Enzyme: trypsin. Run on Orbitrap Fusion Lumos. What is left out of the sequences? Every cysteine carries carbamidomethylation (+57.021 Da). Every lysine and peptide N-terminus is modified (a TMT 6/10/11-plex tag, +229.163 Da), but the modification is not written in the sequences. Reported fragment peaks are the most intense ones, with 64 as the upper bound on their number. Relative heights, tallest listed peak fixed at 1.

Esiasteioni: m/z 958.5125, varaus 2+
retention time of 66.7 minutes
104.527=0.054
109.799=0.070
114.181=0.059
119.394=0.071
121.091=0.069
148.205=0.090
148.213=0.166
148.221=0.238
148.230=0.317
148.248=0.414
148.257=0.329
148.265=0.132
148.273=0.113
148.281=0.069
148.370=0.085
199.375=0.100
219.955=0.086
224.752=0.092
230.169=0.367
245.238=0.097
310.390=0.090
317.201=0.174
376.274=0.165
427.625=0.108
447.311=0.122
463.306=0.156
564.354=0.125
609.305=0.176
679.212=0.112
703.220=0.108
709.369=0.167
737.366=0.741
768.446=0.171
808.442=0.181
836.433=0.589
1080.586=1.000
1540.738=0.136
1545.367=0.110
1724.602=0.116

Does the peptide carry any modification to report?
The answer is no.

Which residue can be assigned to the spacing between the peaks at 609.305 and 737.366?
The gap amounts to 128.061; the matching residue is glutamine (Q) at residue mass 128.059.

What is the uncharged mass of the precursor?
1915.010 Da = 2 × (m/z − 1.00728).

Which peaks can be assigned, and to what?
y1 +K = 376.274, y2 +S = 463.306, y3 +T = 564.354, y5 +GF = 768.446, y8 +PSQ = 1080.586, b1 +S = 317.201, b3 +YE = 609.305, b4 +Q = 737.366, b5 +V = 836.433, b12 = 1540.738, a4 = 709.369, a5 = 808.442, cleaved tag = 230.169

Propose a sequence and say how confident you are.
  SYEQVPSQGFTSK	secure

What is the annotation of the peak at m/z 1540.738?
m/z 1540.738 is b12: the first 12 residues (SYEQVPSQGFTS), charge 1+.

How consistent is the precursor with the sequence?
Against the calculated m/z of 958.5119, the error is +0.6 ppm.